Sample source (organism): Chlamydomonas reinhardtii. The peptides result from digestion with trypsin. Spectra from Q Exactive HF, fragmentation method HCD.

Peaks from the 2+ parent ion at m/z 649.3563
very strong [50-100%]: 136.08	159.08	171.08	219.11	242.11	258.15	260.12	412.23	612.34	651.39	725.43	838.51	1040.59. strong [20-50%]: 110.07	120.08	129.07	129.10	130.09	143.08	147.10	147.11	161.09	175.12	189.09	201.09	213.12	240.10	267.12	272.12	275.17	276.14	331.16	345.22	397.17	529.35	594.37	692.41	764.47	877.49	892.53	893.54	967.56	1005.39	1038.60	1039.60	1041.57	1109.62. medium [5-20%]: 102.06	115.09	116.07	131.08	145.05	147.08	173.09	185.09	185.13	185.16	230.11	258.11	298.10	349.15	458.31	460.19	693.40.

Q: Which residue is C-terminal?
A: Lysine [K].

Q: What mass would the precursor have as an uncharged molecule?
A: Mass (neutral) 1296.698 Da, computed as (m/z − 1.00728) × 2.

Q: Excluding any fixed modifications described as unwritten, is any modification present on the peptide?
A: Negative.

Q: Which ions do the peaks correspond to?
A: 147.11 [y1], 275.17 [y3], 412.23 [y4], 612.34 [y6], 725.43 [y7], 838.51 [y8], 967.56 [y9], 1038.60 [y10], 189.09 [b2], 260.12 [b3], 331.16 [b4], 129.10 [y1-H2O], 130.09 [y1-NH3], 258.15 [y3-NH3], 171.08 [b2-H2O], 242.11 [b3-H2O], 161.09 [a2], 230.11 [int. SAA], 272.12 [int. AAE], 102.06 [imm. E], 110.07 [imm. H]

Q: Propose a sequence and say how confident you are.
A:
1. TSAAELLSLHGAK (very likely)

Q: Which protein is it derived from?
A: TmcB/TmcC TPR repeats domain-containing protein (CHLRE_01g004157v5, A0A2K3E4W9), residues 1237 to 1249; the same sequence is also encoded elsewhere (other genes: 2).